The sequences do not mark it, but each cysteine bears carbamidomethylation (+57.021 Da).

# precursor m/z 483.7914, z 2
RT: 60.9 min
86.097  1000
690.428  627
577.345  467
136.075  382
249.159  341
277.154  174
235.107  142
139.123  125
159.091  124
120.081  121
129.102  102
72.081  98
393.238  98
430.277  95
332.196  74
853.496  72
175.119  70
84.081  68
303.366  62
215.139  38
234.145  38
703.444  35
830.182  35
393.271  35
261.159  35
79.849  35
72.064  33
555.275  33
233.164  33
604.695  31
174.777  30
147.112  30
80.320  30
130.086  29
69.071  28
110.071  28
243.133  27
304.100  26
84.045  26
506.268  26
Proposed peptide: IYIFAIAR (firm)
PTMs: none
Calculated mass: 965.5698 Da
Mass error: -1.6 ppm
Matched intensity: 71%
Residues whose order the peaks leave open: A5-A7
Marked peaks:
86.097  1000 = immonium L/I
690.428  627 = y6
577.345  467 = y5
136.075  382 = immonium Y
249.159  341 = a2
277.154  174 = b2
235.107  142 = none
139.123  125 = none
159.091  124 = none
120.081  121 = immonium F
129.102  102 = none
72.081  98 = none
393.238  98 = none
430.277  95 = y4
332.196  74 = int. IFA
853.496  72 = y7
175.119  70 = y1
84.081  68 = none
303.366  62 = none
215.139  38 = none
234.145  38 = none
703.444  35 = none
830.182  35 = none
393.271  35 = none
261.159  35 = int. IF
79.849  35 = none
72.064  33 = none
555.275  33 = none
233.164  33 = int. IF-CO
604.695  31 = none
174.777  30 = none
147.112  30 = none
80.320  30 = none
130.086  29 = none
69.071  28 = none
110.071  28 = none
243.133  27 = none
304.100  26 = none
84.045  26 = none
506.268  26 = none

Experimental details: The sample comes from Schistosoma mansoni. Reanalysis of shotgun proteomics data from dissected esophageal fragments of adult Schistosoma mansoni worms, aimed at characterising esophageal gland proteins (such as MEG proteins) as potential vaccine antigens. The original design compared esophageal fragments with the posterior male body as a reference proteome. Conditions of this sample: material: esophageal fragment of adult worm; time: adult, 45 days after mouse infection. Proteolytic enzyme: trypsin. Analysis was carried out on Q Exactive HF.